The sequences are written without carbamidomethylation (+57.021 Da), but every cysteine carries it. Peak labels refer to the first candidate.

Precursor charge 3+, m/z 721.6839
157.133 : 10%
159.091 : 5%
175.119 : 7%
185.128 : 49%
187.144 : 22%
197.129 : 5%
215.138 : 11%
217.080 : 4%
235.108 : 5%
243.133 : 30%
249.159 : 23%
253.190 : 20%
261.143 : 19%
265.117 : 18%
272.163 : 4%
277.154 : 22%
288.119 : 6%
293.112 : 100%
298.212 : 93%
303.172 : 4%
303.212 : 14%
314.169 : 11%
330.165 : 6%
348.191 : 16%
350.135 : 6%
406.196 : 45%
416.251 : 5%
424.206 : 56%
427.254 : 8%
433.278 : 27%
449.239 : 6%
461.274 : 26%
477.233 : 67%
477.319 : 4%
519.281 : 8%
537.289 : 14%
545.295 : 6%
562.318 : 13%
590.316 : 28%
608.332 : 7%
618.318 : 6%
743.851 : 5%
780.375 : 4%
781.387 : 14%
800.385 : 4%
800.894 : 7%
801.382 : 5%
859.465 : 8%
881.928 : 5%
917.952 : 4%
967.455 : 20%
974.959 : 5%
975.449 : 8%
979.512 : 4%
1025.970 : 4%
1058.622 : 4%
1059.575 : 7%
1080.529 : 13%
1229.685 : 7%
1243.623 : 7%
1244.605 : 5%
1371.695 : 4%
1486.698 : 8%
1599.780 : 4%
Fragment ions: 187.144 = a2, 967.455 = y7, 781.387 = y6, 303.212 = y2, 1080.529 = y8, 215.138 = b2, 1486.698 = y11, 1243.623 = y9, 175.119 = y1, 800.894 = y12 2+ isotope, 330.165 = b3, 618.318 = y5, 197.129 = b2-H2O, 881.928 = y13 2+, 974.959 = y15 2+, 743.851 = y11 2+, 159.091 = immonium W, 800.385 = y12 2+, 1599.780 = y12, 1371.695 = y10
ID: ITDAYLDQYLWYEADKR
P(correct): 99%
Chemical formula: C100H143N23O31 | Monoisotopic mass: 2162.0320 Da | Observed mass: 2162.030 Da | Order not fixed by the main ion series: I1-T2, E13-D15

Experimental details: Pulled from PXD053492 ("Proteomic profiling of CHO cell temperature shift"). Organism: Cricetulus griseus. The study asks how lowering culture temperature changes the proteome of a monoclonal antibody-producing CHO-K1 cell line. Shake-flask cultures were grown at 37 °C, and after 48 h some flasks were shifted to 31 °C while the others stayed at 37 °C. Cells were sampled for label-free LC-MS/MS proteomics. Recorded for this sample: strain: CHO-K1 (monoclonal antibody producing); material: cells; medium: SFM-II; treatment: temperature shift to 31 °C. The proteins had been digested by trypsin. Fragmentation was carried out by HCD, with Orbitrap Eclipse as the instrument.